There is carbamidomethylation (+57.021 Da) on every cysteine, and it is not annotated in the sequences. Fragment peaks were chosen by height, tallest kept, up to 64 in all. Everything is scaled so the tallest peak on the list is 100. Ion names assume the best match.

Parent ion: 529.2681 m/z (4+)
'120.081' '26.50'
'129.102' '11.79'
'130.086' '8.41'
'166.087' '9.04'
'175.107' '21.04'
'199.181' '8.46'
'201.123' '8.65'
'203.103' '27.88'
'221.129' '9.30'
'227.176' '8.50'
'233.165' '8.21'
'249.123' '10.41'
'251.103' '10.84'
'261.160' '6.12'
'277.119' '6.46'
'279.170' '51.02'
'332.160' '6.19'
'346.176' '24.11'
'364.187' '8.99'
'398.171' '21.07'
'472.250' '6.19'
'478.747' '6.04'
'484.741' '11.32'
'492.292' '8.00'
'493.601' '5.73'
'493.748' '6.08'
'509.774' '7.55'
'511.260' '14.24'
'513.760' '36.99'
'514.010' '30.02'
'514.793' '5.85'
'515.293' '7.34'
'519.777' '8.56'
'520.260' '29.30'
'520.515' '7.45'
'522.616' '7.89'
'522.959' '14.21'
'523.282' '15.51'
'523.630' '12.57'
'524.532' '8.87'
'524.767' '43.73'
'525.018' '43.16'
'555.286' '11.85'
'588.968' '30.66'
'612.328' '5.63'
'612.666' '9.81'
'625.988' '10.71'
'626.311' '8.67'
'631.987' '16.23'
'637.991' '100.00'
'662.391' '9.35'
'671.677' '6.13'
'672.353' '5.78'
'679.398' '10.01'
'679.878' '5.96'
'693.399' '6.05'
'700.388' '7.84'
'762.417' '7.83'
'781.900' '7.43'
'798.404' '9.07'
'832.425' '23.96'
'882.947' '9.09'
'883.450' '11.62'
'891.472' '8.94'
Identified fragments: 781.90 y12^2+, 832.43 y13^2+, 555.29 y13^3+, 882.95 y14^2+, 588.97 y14^3+, 637.99 y15^3+, 478.75 y15^4+, 671.68 y16^3+, 203.10 b2, 129.10 y1-18, 130.09 y1-17, 332.16 b3-18, 175.11 a2, 524.77 prec-18^4+, 525.02 prec-17^4+, 120.08 Imm-F, 883.45 y14^2+ isotope
Proposed peptide: TTFTTYQLHELERAFEK (prob. 90%)
Mods: none | Monoisotopic mass: 2113.0480 Da | Precursor mass error: -2.2 ppm | Explained intensity: 42%

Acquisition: How were the ions fragmented? By HCD. The sample consists of synthetic peptides.